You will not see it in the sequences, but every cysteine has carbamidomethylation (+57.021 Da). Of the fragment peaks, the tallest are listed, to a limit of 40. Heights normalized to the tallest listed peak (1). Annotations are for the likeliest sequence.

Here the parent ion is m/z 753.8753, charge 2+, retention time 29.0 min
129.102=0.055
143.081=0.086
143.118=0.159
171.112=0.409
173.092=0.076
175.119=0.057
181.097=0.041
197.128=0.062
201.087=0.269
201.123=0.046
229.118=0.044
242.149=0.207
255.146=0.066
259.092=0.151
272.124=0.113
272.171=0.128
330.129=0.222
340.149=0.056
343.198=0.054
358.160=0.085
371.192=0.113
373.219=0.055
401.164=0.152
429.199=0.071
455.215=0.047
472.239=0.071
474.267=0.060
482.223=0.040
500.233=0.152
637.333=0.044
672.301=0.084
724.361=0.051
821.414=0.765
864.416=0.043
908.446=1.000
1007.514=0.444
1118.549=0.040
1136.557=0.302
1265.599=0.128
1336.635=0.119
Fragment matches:
143.081  int AA
143.118  a_2
171.112  b_2
173.092  int AE-CO
175.119  y_1
201.087  int AE
201.123  int EV-CO
229.118  int EV
242.149  b_3
255.146  y_2-NH3
259.092  int EE
272.124  int AAE
272.171  y_2
330.129  int AEE
340.149  int EEV-H2O
343.198  a_4
358.160  int EEV
371.192  b_4
373.219  y_3
401.164  int AAEE
429.199  int AEEV
472.239  a_5
474.267  y_4
482.223  b_5-H2O
500.233  b_5
637.333  y_5
724.361  y_6
821.414  y_7
908.446  y_8
1007.514  y_9
1118.549  y_10-H2O
1136.557  y_10
1265.599  y_11
1336.635  y_12
What it could be:
  VAAEEVSPSYTTPR: 0.99
Calculated monoisotopic mass: 1505.7362 Da
Mass error: -0.1 ppm
Share of listed intensity explained: 95%
Species: Phaeodactylum tricornutum
Precursor neutral mass: 1505.736 Da
Stretches of unproven order: V1-A2

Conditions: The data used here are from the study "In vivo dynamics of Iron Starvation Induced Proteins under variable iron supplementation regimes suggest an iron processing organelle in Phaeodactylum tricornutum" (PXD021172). The specimen is from Phaeodactylum tricornutum. Recorded for this sample: material: cells. The proteins underwent trypsin digestion. Instrument | Q Exactive Plus.